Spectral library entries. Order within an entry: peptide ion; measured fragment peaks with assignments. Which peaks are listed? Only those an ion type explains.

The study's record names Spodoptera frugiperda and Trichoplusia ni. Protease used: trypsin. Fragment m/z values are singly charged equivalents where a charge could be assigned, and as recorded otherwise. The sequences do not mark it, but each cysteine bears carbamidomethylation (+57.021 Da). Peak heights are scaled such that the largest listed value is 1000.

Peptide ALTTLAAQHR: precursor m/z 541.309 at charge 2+
157.134 Th, 511 (a2)
175.119 Th, 139 (y1)
185.092 Th, 63 (TT-H2O internal)
185.128 Th, 260 (b2)
187.145 Th, 48 (LT-CO internal)
203.104 Th, 48 (TT internal)
215.140 Th, 36 (LT internal)
268.165 Th, 90 (b3-H2O)
286.178 Th, 118 (b3)
312.178 Th, 62 (y2)
348.202 Th, 66 (y6++)
369.215 Th, 145 (b4-H2O)
398.725 Th, 51 (y7++)
440.241 Th, 168 (y3)
449.250 Th, 211 (y8++)
511.273 Th, 475 (y4)
582.312 Th, 1000 (y5)
695.397 Th, 594 (y6)
796.448 Th, 555 (y7)
880.459 Th, 47 (y8-NH3)
897.492 Th, 627 (y8)
How sure: 99%

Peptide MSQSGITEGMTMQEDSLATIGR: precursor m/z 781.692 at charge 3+
232.141 Th, 418 (y2)
345.227 Th, 98 (y3)
446.274 Th, 322 (y4)
517.312 Th, 605 (y5)
604.283 Th, 177 (b6)
630.391 Th, 155 (y6)
717.426 Th, 344 (y7)
832.448 Th, 958 (y8)
961.492 Th, 1000 (y9)
1089.551 Th, 452 (y10)
1220.600 Th, 191 (y11)
1321.660 Th, 123 (y12)
How sure: 99%

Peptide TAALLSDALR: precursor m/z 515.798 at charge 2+
145.097 Th, 350 (a2)
157.134 Th, 84 (AL-CO internal)
158.092 Th, 10 (y1-NH3)
173.092 Th, 534 (b2)
175.119 Th, 88 (y1)
185.129 Th, 81 (AL internal)
199.181 Th, 16 (LL-CO internal)
226.118 Th, 13 (b3-H2O)
227.175 Th, 11 (LL internal)
244.129 Th, 520 (b3)
256.166 Th, 16 (AAL internal)
271.180 Th, 11 (y2-NH3)
274.104 Th, 16 (SDA internal)
329.219 Th, 75 (a4)
337.698 Th, 12 (y6++)
357.214 Th, 93 (b4)
359.240 Th, 177 (y3)
387.189 Th, 11 (LSDA internal)
474.266 Th, 108 (y4)
561.299 Th, 697 (y5)
656.376 Th, 39 (y6-H2O)
674.384 Th, 1000 (y6)
787.470 Th, 583 (y7)
858.506 Th, 930 (y8)
929.541 Th, 37 (y9)
How sure: 99%

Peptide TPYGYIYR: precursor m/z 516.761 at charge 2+
136.076 Th, 178 (Imm-Y)
171.113 Th, 177 (a2)
175.119 Th, 71 (y1)
181.097 Th, 13 (b2-H2O)
199.108 Th, 103 (b2)
221.093 Th, 19 (YG internal)
233.129 Th, 156 (PY-CO internal)
261.124 Th, 55 (PY internal)
318.145 Th, 22 (PYG internal)
321.156 Th, 38 (y2-NH3)
338.181 Th, 50 (y2)
344.161 Th, 18 (b3-H2O)
362.172 Th, 25 (b3)
384.155 Th, 20 (YGY internal)
419.192 Th, 18 (b4)
434.239 Th, 11 (y3-NH3)
451.267 Th, 87 (y3)
481.208 Th, 12 (PYGY internal)
614.331 Th, 108 (y4)
671.352 Th, 865 (y5)
834.416 Th, 1000 (y6)
931.468 Th, 633 (y7)
How sure: 99%